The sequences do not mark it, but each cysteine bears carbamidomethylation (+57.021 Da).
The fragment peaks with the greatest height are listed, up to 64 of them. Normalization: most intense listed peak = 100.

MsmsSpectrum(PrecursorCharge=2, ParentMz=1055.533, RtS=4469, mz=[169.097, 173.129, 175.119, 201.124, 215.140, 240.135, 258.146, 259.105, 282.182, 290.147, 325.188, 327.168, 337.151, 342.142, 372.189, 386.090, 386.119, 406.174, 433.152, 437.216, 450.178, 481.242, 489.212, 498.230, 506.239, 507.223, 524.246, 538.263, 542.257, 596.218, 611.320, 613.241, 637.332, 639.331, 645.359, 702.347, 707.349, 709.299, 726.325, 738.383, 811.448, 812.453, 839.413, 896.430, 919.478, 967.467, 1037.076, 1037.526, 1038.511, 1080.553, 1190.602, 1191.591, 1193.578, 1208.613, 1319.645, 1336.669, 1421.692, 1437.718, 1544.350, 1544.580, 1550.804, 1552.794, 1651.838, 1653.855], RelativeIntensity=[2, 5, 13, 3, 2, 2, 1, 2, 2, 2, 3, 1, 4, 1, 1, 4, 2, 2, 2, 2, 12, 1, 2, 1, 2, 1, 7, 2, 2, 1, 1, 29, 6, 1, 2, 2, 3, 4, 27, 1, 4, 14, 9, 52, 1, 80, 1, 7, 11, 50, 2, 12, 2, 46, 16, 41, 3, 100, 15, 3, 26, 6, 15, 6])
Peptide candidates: {"SLGGGSTLTQQIAGLLYCDR": 0.50, "SLGGGSTITQQIAGLLYCDR": 0.50}
Leucine and isoleucine cannot be told apart here.
Observed mass: 2109.051 Da
Ions assigned, assuming the first:
173.129  a2
175.119  y1
201.124  b2
215.140  internal TL
240.135  b3-H2O
258.146  b3
259.105  internal GGGS
290.147  y2
372.189  b5
433.152  y3-NH3
450.178  y3
542.257  b7-H2O
596.218  y4-NH3
613.241  y4
709.299  y5-NH3
726.325  y5
839.413  y6
896.430  y7
967.467  y8
1080.553  y9
1190.602  y10-H2O
1191.591  y10-NH3
1208.613  y10
1319.645  y11-NH3
1336.669  y11
1437.718  y12
1550.804  y13
1651.838  y14

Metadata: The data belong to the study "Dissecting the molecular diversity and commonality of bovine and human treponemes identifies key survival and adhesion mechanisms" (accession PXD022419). Sample conditions: organism: Treponema phagedenis; material: cell pellet. Peptides were produced with trypsin as the protease. For these measurements the instrument was Q Exactive.